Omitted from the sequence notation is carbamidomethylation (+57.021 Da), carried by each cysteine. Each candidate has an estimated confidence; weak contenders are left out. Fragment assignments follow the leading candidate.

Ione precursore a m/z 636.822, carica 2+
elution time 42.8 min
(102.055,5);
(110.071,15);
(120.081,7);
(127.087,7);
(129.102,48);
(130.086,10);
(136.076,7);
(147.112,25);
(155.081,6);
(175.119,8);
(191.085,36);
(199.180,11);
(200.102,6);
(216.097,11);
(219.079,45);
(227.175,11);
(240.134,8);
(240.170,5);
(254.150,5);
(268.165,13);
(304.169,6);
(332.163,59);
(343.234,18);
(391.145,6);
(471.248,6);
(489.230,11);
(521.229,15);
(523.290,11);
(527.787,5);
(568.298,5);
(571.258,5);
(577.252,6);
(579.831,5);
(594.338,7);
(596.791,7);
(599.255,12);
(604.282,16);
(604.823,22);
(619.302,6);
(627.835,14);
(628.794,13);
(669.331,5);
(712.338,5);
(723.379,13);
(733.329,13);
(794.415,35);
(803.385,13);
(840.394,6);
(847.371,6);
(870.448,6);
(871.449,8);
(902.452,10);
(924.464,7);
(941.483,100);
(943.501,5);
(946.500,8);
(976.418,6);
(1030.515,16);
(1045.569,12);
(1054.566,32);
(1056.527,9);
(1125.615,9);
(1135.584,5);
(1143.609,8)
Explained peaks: y8 at 941.483; b3 at 332.163; y1-H2O at 129.102; b2 at 219.079; a2 at 191.085; y7 at 794.415; y9 at 1054.566; y1 at 147.112; precursor-CH4SO++ at 604.823; y3 at 343.234; imm(H) at 110.071; b3-CH4SO at 268.165; y6 at 723.379; y1-NH3 at 130.086; imm(F) at 120.081; y5 at 594.338; y8-NH3 at 924.464; a3 at 304.169; y8++ at 471.248; b2-CH4SO at 155.081; y9++ at 527.787; imm(E) at 102.055
Matches: {"M(ox)AIFAENHPVK": 0.99}
Modifications: oxidation on M1
Chemical formula: C57H89N15O16S
Monoisotopic mass: 1271.6332 Da
Matched intensity: 59%
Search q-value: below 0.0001
Measured neutral mass: 1271.629 Da
Order taken from the database: M1-A2, N7-H8, P9-V10

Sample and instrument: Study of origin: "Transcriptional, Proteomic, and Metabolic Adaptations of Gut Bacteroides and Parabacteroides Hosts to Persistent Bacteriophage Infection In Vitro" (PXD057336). Protease for the digest: trypsin. Data were collected with HCD fragmentation on Orbitrap Exploris 480.